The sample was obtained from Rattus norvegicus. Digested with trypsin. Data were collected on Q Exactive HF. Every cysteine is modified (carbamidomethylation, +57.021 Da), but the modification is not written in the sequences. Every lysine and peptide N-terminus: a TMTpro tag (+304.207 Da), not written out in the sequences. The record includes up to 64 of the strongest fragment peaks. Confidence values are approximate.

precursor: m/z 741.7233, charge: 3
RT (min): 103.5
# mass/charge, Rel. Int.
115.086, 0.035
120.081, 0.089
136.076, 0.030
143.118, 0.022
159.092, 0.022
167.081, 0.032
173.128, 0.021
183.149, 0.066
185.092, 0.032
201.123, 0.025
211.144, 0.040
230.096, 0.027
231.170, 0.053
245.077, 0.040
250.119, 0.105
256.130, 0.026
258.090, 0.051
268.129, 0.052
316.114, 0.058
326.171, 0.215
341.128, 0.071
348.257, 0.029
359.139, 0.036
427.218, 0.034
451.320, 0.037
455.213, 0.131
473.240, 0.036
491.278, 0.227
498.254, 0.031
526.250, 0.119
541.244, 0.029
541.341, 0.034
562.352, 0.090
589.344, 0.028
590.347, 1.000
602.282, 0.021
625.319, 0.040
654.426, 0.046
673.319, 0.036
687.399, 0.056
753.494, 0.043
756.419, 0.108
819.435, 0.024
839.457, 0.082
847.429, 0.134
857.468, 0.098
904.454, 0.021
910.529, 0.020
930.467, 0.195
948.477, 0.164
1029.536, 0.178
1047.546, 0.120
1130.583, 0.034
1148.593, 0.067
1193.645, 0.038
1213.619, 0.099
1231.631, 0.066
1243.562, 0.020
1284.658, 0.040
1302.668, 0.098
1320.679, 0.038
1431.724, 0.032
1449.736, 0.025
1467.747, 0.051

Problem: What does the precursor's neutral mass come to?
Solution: By the relation M = (m/z − 1.00728) × 3, M is 2222.148 Da.

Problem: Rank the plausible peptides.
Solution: GEVPCTVTTAFPLDEAVL
Chance of being right: 0.99

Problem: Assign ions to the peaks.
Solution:
* 590.347 = b3
* 491.278 = b2
* 326.171 = int(EVP)
* 930.467 = b6-18
* 1029.536 = b7-18
* 948.477 = b6
* 847.429 = b5
* 455.213 = int(PLDE)
* 1047.546 = b7
* 526.250 = int(PLDEA)
* 756.419 = y7
* 1302.668 = b10-18
* 562.352 = a3
* 120.081 = imm F
* 341.128 = int(PCT-18)
* 1148.593 = b8
* 1231.631 = b9-18
* 183.149 = int(PL-28)
* 316.114 = int(DEA)
* 687.399 = b4
* 231.170 = y2
* 258.090 = int(PC)
* 1467.747 = b11
* 625.319 = int(PLDEAV)
* 211.144 = int(PL)
* 245.077 = int(DE)
* 1320.679 = b10
* 359.139 = int(PCT)
* 473.240 = int(FPLD)
* 1130.583 = b8-18
* 230.096 = int(PC-28)
* 1449.736 = b11-18
* 201.123 = int(TV)
* 819.435 = a5
* 173.128 = int(TV-28)

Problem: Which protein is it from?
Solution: ATP synthase peripheral stalk subunit OSCP, mitochondrial (Atp5po, Q06647), residues 137 to 154; number of other genes with the same peptide: 1.

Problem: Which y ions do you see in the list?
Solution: y2 and y7.